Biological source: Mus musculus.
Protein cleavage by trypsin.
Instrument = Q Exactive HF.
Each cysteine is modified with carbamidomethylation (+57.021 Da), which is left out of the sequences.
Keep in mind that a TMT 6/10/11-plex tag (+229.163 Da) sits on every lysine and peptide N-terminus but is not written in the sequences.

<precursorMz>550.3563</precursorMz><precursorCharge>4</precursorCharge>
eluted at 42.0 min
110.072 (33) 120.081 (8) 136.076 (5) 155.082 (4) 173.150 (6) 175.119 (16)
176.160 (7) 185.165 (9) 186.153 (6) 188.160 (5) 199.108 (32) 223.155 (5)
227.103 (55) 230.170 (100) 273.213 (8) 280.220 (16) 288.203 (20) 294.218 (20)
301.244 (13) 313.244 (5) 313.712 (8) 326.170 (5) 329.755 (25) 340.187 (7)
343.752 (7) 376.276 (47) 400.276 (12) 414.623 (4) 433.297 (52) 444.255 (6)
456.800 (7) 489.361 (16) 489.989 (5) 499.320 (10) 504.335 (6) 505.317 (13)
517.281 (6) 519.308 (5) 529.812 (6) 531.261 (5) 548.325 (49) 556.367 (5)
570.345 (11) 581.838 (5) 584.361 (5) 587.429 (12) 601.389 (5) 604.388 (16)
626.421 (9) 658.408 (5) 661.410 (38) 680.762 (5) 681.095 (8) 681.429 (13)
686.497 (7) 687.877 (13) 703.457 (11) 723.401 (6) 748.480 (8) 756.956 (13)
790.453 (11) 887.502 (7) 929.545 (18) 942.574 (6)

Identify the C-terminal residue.
Lysine, symbol K.

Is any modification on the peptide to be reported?
No modification to report.

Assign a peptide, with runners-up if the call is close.
KVPEKPEVVEK - very strong

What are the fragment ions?
376.276 y1, 505.317 y2, 604.388 y3, 703.457 y4, 929.545 y6, 756.956 y9^2, 587.429 b1, 294.218 b1^2, 686.497 b2, 343.752 b2^2, 456.800 b4^2, 748.480 b7^2, 499.320 b7^3, 626.421 b5-H2O^2, 326.170 internal-VPE, 584.361 internal-PEK, 230.170 tag ion

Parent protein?
Titin (Ttn, A2ASS6), residues 12698 to 12708.